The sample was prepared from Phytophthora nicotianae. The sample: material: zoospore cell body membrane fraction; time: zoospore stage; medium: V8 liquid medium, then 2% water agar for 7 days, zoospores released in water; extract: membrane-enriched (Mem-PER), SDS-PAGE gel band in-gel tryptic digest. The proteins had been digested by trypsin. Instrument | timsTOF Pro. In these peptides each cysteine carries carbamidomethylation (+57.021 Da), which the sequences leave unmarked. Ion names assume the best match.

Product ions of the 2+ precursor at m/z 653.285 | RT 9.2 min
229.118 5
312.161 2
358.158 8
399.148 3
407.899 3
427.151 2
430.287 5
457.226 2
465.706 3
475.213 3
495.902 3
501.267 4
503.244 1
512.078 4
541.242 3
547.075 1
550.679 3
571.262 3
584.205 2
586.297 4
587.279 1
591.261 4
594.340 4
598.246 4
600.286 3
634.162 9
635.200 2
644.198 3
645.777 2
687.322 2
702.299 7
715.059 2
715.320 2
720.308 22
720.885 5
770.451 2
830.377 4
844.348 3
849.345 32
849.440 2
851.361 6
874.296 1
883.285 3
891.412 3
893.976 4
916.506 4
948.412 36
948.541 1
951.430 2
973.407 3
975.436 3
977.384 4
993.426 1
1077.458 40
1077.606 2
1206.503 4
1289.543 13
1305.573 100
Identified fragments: 591.261 (y(5)), 720.308 (y(6) +E), 849.345 (y(7) +E), 948.412 (y(8) +V), 1077.458 (y(9) +E), 1206.503 (y(10) +E), 229.118 (b(2) +VE), 358.158 (b(3) +E), 457.226 (b(4) +V), 715.320 (b(6) +EE), 844.348 (b(7) +E), 973.407 (b(8) +E), 702.299 (y(6)-H2O), 465.706 (y(8)-H2O(2+)), 687.322 (a(6)), 1305.573 (p)
Top candidate: VEEVEEEEGEK
Estimated probability: 0.99
Molecular formula: C53H84N12O26
Calculated mass: 1304.5620 Da
Intensity explained: 66%
Cleavages seen: 8 of 10
Stretches of unproven order: G9-K11